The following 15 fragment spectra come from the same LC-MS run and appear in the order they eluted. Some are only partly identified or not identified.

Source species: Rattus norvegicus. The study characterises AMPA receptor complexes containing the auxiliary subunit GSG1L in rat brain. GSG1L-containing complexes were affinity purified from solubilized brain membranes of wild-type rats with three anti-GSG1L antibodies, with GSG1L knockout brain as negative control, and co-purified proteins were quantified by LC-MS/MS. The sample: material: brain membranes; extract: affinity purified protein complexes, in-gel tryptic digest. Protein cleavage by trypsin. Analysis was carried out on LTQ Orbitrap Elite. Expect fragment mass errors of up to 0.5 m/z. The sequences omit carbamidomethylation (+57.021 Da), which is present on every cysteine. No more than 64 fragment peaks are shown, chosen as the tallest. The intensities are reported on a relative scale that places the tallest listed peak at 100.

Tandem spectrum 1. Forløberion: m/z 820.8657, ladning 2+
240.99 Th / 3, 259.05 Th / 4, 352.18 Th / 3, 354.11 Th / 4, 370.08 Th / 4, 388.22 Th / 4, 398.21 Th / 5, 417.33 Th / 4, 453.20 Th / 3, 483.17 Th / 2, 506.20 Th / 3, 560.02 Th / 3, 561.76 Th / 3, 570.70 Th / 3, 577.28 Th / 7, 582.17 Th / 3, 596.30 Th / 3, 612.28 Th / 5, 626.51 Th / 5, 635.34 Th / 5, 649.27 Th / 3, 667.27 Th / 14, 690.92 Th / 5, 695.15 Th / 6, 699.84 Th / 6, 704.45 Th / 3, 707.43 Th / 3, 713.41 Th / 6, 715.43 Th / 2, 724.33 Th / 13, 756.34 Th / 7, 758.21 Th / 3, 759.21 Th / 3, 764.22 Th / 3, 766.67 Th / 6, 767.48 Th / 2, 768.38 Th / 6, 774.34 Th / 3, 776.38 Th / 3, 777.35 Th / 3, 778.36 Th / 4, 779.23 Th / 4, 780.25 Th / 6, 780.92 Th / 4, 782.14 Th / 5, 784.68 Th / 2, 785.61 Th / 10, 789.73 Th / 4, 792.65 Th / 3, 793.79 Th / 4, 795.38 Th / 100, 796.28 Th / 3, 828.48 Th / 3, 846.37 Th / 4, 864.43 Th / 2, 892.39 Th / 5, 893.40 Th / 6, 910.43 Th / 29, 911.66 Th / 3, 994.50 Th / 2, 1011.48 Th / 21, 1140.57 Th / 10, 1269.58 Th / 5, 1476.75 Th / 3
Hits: {"ELEEETN[Deamidated]AFNCRK": 0.99}
Modified residues: deamidation on N7
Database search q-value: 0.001
Fragment assignments: y4 577.28, y5 724.33, y6 795.38, y6^2 398.21, y7 910.43, y8 1011.48, y9 1140.57, y10 1269.58, y10^2 635.34, y11^2 699.84, y12^2 756.34, b7 846.37, y5-NH3 707.43, y6-H2O 777.35, y6-NH3 778.36, y7-H2O 892.39, y7-NH3 893.40, y8-NH3 994.50, b3-H2O 354.11, b4-H2O 483.17, b5-H2O 612.28, b6-H2O 713.41, y6 isotope 796.28

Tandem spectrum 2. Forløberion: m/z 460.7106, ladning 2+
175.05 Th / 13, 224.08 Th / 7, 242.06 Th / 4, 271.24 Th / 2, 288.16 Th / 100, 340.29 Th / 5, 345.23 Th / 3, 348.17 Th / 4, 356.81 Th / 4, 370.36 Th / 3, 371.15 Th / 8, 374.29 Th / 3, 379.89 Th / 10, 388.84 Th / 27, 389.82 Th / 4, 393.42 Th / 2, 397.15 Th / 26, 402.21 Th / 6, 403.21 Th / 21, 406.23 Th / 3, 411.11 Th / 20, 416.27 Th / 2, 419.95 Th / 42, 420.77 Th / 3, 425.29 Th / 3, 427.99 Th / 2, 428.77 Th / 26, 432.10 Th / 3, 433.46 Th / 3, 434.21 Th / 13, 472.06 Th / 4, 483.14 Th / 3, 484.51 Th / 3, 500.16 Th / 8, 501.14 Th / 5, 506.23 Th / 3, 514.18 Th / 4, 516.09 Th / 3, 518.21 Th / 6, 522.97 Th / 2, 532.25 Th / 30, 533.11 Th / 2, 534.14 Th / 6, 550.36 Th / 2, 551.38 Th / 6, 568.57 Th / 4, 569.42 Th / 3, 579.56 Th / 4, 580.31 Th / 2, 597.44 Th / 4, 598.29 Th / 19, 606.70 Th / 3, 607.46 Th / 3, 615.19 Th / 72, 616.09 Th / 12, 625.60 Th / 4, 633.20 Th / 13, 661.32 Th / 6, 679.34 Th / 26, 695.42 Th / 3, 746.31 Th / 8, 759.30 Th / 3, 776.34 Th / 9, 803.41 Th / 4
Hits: {"[Formyl]-VNM[Oxidation]EDLR": 0.85}
Modified residues: formylation on the N-terminus and oxidation on M3
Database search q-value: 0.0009
Fragment assignments: y1 175.05, y2 288.16, y3 403.21, y4 532.25, y5 679.34, y6^2 397.15, b2 242.06, b4 518.21, b5 633.20, b6 746.31, y5-H2O 661.32, y6-NH3 776.34, b2-H2O 224.08, b3-H2O 371.15, b4-H2O 500.16, b5-H2O 615.19, y4 isotope 533.11, b5-H2O isotope 616.09

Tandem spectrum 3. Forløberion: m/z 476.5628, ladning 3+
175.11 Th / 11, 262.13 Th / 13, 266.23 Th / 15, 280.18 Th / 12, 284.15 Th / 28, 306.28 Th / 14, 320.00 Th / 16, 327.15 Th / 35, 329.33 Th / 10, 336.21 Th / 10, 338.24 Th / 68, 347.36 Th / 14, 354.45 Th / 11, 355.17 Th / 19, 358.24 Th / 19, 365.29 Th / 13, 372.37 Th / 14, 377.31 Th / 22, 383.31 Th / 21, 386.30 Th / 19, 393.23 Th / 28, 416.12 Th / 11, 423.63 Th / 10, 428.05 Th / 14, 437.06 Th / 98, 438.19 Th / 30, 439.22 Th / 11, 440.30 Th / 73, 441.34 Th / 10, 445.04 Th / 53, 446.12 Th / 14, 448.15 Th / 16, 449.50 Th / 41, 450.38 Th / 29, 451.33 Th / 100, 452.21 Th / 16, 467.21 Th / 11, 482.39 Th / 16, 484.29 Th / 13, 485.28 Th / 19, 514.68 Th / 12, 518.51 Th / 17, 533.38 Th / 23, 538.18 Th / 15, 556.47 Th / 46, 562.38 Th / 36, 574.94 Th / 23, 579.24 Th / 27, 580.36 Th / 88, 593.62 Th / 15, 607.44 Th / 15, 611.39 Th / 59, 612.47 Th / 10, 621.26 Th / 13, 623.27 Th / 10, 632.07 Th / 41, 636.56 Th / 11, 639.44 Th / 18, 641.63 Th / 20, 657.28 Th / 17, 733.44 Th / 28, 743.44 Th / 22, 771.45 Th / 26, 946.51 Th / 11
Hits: {"[Formyl]-HNLYTCEVVHK": 0.90}
Modified residues: formylation on the N-terminus
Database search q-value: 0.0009
Fragment assignments: y2 284.15, y3 383.31, y4 482.39, y5 611.39, y5^2 306.28, y6 771.45, y6^2 386.30, y7^2 437.06, y8^2 518.51, y9^2 574.94, y10^2 632.07, b2 280.18, b3 393.23, b5 657.28, b5^2 329.33, b7 946.51, b10^2 641.63, y2-H2O 266.23, b2-H2O 262.13, a3 or y3-H2O 365.29, y5 isotope 612.47

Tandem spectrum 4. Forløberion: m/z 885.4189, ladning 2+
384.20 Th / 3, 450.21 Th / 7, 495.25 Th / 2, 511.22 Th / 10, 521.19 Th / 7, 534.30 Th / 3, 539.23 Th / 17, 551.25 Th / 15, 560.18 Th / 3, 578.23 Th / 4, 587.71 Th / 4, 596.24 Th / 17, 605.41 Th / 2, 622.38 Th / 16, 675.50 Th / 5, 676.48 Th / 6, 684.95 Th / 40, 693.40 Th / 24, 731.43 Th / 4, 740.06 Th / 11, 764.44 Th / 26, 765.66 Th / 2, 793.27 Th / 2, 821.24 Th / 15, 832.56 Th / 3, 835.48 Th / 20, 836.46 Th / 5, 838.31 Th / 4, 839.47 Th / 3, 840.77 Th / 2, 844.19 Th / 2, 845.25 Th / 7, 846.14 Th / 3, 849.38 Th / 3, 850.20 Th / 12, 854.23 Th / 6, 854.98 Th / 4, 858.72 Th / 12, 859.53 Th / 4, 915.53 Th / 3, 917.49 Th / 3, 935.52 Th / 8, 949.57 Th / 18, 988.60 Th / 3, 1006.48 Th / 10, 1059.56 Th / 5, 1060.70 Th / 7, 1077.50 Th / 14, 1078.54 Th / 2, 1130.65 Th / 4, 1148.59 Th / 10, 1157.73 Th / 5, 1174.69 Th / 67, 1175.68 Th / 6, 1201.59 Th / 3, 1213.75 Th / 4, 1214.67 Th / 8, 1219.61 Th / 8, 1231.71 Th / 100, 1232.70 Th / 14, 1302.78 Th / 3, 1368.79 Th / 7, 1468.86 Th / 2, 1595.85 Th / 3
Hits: {"[Formyl]-TGSQHGPQNAAAATFQR": 0.65, "TGS[Formyl]QHGPQNAAAATFQR": 0.10, "T[Formyl]GSQHGPQNAAAATFQR": 0.10}
Fragment assignments for the first candidate: y3 450.21, y4 551.25, y5 622.38, y7 764.44, y8 835.48, y9 949.57, y11 1174.69, y12 1231.71, y13 1368.79, y13^2 684.95, b5 539.23, b6 596.24, b9 935.52, b10 1006.48, b12 1148.59, b13 1219.61, b16 1595.85, y4-NH3 534.30, y5-NH3 605.41, y12-H2O 1213.75, y12-NH3 1214.67, y14-H2O^2 740.06, b4-H2O 384.20, b5-H2O 521.19, b6-H2O 578.23, b9-H2O 917.49, b10-H2O 988.60, b12-H2O 1130.65, b13-H2O 1201.59, a5 511.22, y6 or b7 693.40, y16^2 or b8 821.24, b11 or y10 1077.50, y8 isotope 836.46, y11 isotope 1175.68, y12 isotope 1232.70

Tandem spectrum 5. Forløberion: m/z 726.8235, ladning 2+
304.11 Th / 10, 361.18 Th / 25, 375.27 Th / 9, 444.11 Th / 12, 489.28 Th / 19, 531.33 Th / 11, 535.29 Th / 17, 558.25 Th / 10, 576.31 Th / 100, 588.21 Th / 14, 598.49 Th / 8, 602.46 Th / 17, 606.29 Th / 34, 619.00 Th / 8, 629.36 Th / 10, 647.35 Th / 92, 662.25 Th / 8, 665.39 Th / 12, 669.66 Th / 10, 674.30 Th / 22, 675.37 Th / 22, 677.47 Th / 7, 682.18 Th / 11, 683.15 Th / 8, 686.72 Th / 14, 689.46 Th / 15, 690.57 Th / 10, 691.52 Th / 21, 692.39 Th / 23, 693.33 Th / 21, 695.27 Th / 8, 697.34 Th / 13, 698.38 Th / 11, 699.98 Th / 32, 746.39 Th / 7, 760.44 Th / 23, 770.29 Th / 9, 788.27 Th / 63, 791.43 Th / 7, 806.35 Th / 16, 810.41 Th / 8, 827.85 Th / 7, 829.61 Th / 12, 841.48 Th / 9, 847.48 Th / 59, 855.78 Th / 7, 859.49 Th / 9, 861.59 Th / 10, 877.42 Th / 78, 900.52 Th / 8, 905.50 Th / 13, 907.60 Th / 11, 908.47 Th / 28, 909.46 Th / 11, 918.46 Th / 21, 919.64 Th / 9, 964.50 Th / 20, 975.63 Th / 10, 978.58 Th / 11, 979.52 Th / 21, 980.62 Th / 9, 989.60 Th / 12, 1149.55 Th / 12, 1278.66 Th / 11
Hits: {"[Formyl]-STSCAASLASQGER": 0.75, "ST[Formyl]SCAASLASQGER": 0.05, "S[Formyl]TSCAASLASQGER": 0.05}
Fragment assignments for the first candidate: y3 361.18, y4 489.28, y5 576.31, y6 647.35, y7 760.44, y8 847.48, y9 918.46, y10 989.60, y12^2 619.00, b5 535.29, b6 606.29, b8 806.35, b9 877.42, b10 964.50, b13 1278.66, y6-H2O 629.36, y9-H2O 900.52, b6-H2O 588.21, b8-H2O 788.27, b9-H2O 859.49, b3 or y2 304.11, y11 or b12 1149.55, y9 isotope 919.64

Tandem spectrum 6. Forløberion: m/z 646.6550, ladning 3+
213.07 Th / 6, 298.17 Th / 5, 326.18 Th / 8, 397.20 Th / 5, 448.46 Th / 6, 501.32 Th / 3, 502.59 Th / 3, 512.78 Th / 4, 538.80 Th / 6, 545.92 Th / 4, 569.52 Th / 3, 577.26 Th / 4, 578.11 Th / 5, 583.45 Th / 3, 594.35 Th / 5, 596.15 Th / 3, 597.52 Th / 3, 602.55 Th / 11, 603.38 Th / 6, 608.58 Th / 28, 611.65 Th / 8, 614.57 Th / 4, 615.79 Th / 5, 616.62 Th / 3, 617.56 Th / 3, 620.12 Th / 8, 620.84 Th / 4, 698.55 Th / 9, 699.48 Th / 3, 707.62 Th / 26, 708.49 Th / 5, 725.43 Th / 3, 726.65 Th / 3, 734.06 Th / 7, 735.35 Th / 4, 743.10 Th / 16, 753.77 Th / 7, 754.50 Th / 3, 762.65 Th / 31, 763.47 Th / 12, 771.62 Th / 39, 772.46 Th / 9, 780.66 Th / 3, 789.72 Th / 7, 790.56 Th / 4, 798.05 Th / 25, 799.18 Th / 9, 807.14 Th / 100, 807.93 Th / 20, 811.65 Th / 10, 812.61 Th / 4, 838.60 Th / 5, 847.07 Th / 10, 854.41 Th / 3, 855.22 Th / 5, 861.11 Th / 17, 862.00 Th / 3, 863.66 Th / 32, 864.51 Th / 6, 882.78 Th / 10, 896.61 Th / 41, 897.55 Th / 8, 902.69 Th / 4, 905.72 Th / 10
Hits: {"[Formyl]-SPLAQMEEERREHVAK": 0.55, "S[Formyl]PLAQMEEERREHVAK": 0.30}
Fragment assignments for the first candidate: y5 583.45, y8^2 512.78, y9^2 577.26, y11^2 707.62, y12^2 771.62, y13^2 807.14, y14^2 863.66, y15^3 608.58, b2 213.07, b3 326.18, b4 397.20, b12^2 743.10, b13^2 811.65, b14^2 861.11, b15^2 896.61, y11-H2O^2 698.55, y12-H2O^2 762.65, y13-H2O^2 798.05, a3 298.17

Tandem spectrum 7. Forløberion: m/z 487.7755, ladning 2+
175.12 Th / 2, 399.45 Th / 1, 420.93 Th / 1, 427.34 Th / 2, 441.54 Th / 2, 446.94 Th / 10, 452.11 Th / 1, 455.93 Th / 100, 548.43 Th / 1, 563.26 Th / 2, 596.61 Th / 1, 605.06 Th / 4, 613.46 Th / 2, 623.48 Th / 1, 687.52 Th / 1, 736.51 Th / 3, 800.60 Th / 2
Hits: {"[Formyl]-LREM[Oxidation]LIR": 0.35}
Fragment assignments: y1 175.12

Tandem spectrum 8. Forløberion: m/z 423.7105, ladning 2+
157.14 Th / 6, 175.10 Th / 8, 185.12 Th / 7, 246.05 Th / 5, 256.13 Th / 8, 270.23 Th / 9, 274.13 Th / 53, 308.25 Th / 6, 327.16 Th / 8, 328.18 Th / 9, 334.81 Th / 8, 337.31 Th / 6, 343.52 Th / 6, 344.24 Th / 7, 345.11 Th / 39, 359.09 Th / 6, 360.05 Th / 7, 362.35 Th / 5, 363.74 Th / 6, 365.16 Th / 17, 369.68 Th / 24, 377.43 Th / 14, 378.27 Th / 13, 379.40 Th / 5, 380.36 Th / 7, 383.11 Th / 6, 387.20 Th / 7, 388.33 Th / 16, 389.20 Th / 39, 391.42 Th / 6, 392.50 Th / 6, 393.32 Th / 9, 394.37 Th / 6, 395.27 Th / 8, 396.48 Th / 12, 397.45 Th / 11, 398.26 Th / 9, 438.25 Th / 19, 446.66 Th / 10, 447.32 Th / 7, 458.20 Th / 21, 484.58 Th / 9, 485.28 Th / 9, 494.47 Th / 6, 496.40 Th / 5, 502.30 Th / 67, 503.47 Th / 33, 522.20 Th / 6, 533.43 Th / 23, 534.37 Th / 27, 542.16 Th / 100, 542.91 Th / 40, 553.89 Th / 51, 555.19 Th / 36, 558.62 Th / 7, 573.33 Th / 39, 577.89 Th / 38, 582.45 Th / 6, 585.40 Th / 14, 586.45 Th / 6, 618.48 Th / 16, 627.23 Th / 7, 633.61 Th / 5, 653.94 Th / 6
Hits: {"[Formyl]-NMALDVR": 0.85}
Modified residues: formylation on the N-terminus
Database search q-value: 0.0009
Fragment assignments: y1 175.10, y3 389.20, y4 502.30, y5 573.33, b3 345.11, b4 458.20, y1-H2O 157.14, y4-NH3 485.28, b3-H2O 327.16, b3-NH3 328.18, b5-H2O 555.19, a2 246.05, b2 or y2 274.13

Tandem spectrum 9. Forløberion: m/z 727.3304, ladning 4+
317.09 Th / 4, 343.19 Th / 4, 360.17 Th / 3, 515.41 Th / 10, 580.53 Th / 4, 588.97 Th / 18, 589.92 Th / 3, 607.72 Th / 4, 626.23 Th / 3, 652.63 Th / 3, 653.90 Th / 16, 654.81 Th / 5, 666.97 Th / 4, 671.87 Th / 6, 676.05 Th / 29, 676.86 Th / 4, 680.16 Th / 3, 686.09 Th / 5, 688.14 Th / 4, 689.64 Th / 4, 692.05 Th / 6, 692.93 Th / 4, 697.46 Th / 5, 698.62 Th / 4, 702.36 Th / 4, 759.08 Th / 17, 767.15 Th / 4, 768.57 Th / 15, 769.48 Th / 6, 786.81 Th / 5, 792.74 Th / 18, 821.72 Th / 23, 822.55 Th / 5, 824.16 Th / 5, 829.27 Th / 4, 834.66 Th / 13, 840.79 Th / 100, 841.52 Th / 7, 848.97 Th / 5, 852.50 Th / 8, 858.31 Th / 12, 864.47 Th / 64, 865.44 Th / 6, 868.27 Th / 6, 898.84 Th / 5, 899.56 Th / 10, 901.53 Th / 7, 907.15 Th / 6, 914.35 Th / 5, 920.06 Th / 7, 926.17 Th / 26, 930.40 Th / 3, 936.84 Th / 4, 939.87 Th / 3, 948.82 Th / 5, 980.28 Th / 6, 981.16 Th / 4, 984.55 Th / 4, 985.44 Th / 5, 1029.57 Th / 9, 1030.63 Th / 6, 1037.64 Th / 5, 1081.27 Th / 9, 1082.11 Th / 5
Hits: {"MGQAGSTISNSHAQ[Deamidated]PFDFPDDNQNAKK": 0.40, "MGQAGSTISN[Deamidated]SHAQPFDFPDDNQNAKK": 0.30, "MGQAGSTISNSHAQPFDFPDDN[Deamidated]QNAKK": 0.10}
Fragment assignments for the first candidate: y6 702.36, y9 1029.57, y9^2 515.41, y10^2 588.97, y13^2 768.57, y19^2 1081.27, y20^3 759.08, y21^3 792.74, y22^3 821.72, y23^3 840.79, y24^3 864.47, y26^3 926.17, b3 317.09, y9 isotope 1030.63

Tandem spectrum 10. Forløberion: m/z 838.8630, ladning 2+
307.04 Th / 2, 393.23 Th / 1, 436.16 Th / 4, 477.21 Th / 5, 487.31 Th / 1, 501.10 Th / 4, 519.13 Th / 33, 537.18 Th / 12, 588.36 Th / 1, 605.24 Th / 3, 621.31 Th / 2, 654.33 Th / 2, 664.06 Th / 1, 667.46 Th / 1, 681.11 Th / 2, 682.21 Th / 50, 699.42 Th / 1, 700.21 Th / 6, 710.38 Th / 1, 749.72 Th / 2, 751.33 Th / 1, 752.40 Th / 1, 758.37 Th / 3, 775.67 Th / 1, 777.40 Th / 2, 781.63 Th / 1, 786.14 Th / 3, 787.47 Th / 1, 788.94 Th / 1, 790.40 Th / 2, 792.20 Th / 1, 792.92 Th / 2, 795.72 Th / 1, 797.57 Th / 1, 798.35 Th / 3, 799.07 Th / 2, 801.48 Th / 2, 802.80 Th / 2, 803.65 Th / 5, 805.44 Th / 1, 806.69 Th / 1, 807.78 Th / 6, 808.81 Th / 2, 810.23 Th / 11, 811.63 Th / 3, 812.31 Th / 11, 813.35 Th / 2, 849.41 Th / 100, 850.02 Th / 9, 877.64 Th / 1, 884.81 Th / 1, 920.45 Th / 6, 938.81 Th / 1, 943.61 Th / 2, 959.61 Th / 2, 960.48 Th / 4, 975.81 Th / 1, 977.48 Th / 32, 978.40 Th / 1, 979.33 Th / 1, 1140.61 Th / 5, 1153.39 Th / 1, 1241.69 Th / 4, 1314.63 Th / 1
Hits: {"[Formyl]-DYETYQPFQNSTR": 0.90}
Modified residues: formylation on the N-terminus
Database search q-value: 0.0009
Fragment assignments: y4 477.21, y5 605.24, y7 849.41, y8 977.48, y9 1140.61, y10 1241.69, b3 436.16, b4 537.18, b5 700.21, y8-H2O 959.61, y8-NH3 960.48, y12-H2O^2 758.37, b4-H2O 519.13, b5-H2O 682.21, b6-H2O 810.23, y8 isotope 978.40

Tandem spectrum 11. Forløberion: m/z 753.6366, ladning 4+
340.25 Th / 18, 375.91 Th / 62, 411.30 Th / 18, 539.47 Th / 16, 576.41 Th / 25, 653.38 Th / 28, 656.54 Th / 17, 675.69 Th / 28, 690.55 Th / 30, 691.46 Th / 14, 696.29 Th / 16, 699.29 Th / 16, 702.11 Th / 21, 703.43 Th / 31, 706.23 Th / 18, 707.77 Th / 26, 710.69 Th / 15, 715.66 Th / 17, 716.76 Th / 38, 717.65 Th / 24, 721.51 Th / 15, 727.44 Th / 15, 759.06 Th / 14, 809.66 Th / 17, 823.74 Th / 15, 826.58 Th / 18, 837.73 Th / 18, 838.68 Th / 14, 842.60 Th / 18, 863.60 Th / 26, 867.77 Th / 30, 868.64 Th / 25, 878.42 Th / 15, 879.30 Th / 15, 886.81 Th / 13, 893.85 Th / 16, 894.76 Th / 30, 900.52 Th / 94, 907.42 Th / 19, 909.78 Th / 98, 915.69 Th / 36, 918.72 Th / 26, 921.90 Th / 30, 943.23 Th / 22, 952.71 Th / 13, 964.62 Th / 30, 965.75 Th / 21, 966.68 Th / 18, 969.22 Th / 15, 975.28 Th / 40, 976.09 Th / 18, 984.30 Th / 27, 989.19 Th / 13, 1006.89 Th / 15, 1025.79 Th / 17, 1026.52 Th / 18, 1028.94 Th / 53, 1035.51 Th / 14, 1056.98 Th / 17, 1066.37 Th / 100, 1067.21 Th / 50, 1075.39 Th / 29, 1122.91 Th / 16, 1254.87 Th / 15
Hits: no confident match

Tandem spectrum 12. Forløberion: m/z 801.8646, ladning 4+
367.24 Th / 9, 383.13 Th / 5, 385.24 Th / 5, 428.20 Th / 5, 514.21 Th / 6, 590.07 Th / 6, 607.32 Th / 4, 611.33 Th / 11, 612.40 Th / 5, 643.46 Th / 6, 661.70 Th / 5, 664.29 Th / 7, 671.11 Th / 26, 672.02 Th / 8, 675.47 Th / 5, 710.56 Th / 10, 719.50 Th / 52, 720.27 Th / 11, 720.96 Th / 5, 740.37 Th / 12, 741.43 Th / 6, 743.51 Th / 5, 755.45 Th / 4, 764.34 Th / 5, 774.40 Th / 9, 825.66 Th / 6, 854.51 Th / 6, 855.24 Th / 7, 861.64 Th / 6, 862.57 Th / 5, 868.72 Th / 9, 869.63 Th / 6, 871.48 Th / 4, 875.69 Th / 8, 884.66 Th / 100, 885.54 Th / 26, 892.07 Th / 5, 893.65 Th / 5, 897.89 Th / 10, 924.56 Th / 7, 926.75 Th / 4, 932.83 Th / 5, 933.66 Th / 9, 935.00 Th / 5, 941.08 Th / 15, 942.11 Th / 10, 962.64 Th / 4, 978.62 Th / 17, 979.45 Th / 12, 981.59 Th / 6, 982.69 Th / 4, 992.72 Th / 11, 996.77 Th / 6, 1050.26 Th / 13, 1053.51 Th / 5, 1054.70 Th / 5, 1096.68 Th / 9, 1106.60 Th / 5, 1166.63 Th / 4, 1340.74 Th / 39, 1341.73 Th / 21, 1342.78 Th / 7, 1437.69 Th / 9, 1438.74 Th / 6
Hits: {"AYHGDAVARLGTQPDSGSSTYQENYEQMK picked at isotope +1": 0.40}
Fragment assignments: b13 1340.74, b13^2 671.11, b14 1437.69, b14^2 719.50, b26^3 933.66, y7 or b9 941.08, b13 isotope 1341.73, b14 isotope 1438.74

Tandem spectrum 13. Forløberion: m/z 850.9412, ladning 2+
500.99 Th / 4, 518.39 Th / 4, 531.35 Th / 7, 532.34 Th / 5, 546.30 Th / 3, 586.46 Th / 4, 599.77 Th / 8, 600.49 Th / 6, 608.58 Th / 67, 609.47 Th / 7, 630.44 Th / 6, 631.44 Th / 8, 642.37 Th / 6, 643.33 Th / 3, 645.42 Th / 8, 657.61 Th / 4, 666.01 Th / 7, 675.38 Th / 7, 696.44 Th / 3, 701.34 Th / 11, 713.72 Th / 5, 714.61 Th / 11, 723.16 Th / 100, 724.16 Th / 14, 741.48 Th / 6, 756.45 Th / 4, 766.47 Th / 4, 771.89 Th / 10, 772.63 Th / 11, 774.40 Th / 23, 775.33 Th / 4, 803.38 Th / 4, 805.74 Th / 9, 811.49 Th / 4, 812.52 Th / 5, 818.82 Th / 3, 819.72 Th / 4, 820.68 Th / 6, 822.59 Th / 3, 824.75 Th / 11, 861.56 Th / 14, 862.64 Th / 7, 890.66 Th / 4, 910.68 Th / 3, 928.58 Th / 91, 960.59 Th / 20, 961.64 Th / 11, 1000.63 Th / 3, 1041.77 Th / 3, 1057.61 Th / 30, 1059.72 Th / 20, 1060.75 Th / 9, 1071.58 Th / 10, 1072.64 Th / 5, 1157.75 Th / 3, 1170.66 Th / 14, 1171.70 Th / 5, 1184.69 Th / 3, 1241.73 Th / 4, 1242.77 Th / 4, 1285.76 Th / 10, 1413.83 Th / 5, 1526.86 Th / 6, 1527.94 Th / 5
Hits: {"[Formyl]-IDNDRVVCAVATALR": 0.85}
Modified residues: formylation on the N-terminus
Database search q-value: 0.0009
Fragment assignments: y5 531.35, y6 630.44, y7 701.34, y8 861.56, y9 960.59, y10 1059.72, y11^2 608.58, y12^2 666.01, y13^2 723.16, b5 642.37, b6 741.48, b8 1000.63, b9 1071.58, b10 1170.66, b11 1241.73, b13 1413.83, b14 1526.86, y10-H2O 1041.77, b7-H2O 822.59, a7 812.52, y8 isotope 862.64, y9 isotope 961.64, y10 isotope 1060.75, b9 isotope 1072.64, b10 isotope 1171.70, b14 isotope 1527.94

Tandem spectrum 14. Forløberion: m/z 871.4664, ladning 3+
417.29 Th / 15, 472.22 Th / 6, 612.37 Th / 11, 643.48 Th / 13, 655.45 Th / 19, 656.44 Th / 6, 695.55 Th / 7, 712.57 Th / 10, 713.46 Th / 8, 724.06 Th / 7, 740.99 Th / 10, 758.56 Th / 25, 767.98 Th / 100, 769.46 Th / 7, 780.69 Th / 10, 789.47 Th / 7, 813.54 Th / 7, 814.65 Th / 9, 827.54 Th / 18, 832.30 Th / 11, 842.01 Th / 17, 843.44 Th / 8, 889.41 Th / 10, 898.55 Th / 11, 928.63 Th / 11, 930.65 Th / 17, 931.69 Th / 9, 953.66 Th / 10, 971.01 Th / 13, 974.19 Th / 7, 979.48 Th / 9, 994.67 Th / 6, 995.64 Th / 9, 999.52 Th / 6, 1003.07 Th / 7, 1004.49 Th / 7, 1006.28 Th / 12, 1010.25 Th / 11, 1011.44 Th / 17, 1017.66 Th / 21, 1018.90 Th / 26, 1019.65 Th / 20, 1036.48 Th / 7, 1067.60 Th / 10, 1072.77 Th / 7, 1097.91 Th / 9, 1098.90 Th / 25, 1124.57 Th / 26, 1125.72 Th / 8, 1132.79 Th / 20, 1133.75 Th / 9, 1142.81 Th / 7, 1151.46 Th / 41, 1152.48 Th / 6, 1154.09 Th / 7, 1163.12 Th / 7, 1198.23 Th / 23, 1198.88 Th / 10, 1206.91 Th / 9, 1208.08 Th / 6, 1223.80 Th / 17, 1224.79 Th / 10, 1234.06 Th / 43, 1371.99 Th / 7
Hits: {"AEVQNLGGELIVSGLDSATS[Formyl]LIQAAK": 0.75, "AEVQNLGGELIVSGLDSAT[Formyl]SLIQAAK": 0.10}
Fragment assignments for the first candidate: y4 417.29, y6 643.48, y7 758.56, y9 930.65, y10 1017.66, y11 1132.79, y20^2 979.48, y24^2 1206.91, b6 655.45, b7 712.57, b8 769.46, b9 898.55, b11 1124.57, b12 1223.80, b15^2 740.99, b17^2 842.01, b22^2 1098.90, b25^2 1234.06, b10-NH3 994.67, b16-H2O^2 789.47, b6 isotope 656.44, y9 isotope 931.69, b11 isotope 1125.72, y11 isotope 1133.75, b12 isotope 1224.79

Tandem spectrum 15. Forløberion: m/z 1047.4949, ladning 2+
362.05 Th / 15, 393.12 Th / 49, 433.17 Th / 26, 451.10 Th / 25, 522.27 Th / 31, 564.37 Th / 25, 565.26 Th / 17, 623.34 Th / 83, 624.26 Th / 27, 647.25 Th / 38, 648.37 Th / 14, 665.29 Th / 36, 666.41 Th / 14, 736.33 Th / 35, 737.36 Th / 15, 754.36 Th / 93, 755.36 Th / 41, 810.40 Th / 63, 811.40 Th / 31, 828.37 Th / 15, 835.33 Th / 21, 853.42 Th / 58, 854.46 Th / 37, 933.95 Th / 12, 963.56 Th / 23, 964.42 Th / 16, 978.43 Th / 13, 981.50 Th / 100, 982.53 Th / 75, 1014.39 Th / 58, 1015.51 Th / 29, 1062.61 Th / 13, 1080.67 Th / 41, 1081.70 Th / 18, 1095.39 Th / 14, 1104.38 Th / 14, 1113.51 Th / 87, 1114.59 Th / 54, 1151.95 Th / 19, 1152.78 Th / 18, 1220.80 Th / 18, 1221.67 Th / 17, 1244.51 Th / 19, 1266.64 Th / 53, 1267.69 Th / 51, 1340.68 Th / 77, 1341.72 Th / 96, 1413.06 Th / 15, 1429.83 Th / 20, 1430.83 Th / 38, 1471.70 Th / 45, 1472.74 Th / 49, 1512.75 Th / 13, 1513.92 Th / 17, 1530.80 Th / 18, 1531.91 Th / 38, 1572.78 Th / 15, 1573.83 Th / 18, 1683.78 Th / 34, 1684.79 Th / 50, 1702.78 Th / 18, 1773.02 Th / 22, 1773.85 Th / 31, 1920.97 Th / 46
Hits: {"[Formyl]-YTSALTYDAVQVMTEAFR": 0.85}
Modified residues: formylation on the N-terminus
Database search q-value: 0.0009
Fragment assignments: y3 393.12, y4 522.27, y5 623.34, y6 754.36, y7 853.42, y8 981.50, y9 1080.67, y11 1266.64, y12 1429.83, y13 1530.80, b4 451.10, b5 564.37, b6 665.29, b7 828.37, b9 1014.39, b10 1113.51, b12 1340.68, b13 1471.70, b14 1572.78, y7-H2O 835.33, y8-H2O 963.56, y9-H2O 1062.61, y13-H2O 1512.75, b3-H2O 362.05, b4-H2O 433.17, b6-H2O 647.25, b7-H2O 810.40, b15-H2O 1683.78, b15-NH3 1684.79, y5 isotope 624.26, b6-H2O isotope 648.37, b6 isotope 666.41, y6 isotope 755.36, b7-H2O isotope 811.40, y7 isotope 854.46, y8 isotope 982.53, b9 isotope 1015.51, y9 isotope 1081.70, b10 isotope 1114.59, y11 isotope 1267.69, b13 isotope 1472.74, b14 isotope 1573.83